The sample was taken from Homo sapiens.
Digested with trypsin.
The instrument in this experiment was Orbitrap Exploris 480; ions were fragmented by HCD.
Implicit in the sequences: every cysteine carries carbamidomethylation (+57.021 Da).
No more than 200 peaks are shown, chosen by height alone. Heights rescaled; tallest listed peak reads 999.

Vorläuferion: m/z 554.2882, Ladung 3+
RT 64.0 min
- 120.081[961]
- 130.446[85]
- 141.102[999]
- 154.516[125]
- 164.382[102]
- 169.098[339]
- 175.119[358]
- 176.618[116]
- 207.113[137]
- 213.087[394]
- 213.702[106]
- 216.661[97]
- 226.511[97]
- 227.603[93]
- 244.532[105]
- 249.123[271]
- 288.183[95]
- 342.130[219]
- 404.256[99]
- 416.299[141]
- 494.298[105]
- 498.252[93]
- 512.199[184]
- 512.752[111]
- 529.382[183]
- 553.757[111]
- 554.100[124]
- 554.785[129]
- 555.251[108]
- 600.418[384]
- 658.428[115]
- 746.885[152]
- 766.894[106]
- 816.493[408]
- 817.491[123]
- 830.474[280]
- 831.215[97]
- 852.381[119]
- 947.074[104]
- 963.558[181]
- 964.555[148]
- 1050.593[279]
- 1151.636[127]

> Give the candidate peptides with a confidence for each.
  PAPDETSFSEALLKR 0.99

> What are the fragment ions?
| m/z | ion |
|---|---|
| 175.12 | y1 |
| 416.30 | y3 |
| 529.38 | y4 |
| 600.42 | y5 |
| 816.49 | y7 |
| 963.56 | y8 |
| 1050.59 | y9 |
| 1151.64 | y10 |
| 746.89 | y13²⁺ |
| 169.10 | b2 |
| 141.10 | a2 |
| 213.09 | internal PD |
| 342.13 | internal PDE |
| 120.08 | immonium F |
| 817.49 | y7 isotope |
| 964.56 | y8 isotope |

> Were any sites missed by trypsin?
The enzyme failed to cut after K14, giving a count of 1.

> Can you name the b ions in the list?
b2.

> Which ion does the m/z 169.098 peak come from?
m/z 169.098: b2, the first 2 residues (PA), charge 1+.

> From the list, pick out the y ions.
y1, y3, y4, y5, y7, y8, y9, y10 and y13.